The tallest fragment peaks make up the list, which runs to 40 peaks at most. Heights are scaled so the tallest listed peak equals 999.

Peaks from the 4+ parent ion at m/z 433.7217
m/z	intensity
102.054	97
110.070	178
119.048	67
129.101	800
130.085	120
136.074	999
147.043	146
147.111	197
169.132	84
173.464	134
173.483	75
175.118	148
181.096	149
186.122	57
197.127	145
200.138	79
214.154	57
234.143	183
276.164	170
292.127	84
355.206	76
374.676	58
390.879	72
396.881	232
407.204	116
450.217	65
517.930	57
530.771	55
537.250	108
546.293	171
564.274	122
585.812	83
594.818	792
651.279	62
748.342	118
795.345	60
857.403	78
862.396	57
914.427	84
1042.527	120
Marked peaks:
- 147.111: y1 +K
- 234.143: y2 +S
- 450.217: y4 +SE
- 537.250: y5 +S
- 748.342: y7 +PN
- 374.676: y7²⁺
- 862.396: y8 +N
- 564.274: y10²⁺ +HK
- 292.127: b2 +YQ
- 129.101: y1-H2O
- 130.085: y1-NH3
- 102.054: immonium E
- 110.070: immonium H
- 136.074: immonium Y
ID: YQLSIHKNPNSSESK - 0.99
Modified residues: none
Molecular formula: C74H118N22O26
Monoisotopic mass: 1730.8588 Da
Explained intensity: 49%
Backbone bonds with an ion: 8 of 14
Order not shown by the fragments: Y1-Q2, L3-I5, H6-K7, P9-N10, S12-E13

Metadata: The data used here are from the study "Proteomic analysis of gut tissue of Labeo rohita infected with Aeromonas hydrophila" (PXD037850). The sample was taken from Labeo rohita. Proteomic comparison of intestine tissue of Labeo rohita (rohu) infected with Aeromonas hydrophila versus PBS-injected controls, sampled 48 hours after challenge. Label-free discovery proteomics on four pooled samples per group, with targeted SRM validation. Recorded for this sample: material: intestine tissue; treatment: vehicle (PBS injection); time: 48 hours post infection. Proteins were cut into peptides with trypsin. Spectra were acquired by HCD fragmentation; the instrument was Orbitrap Fusion.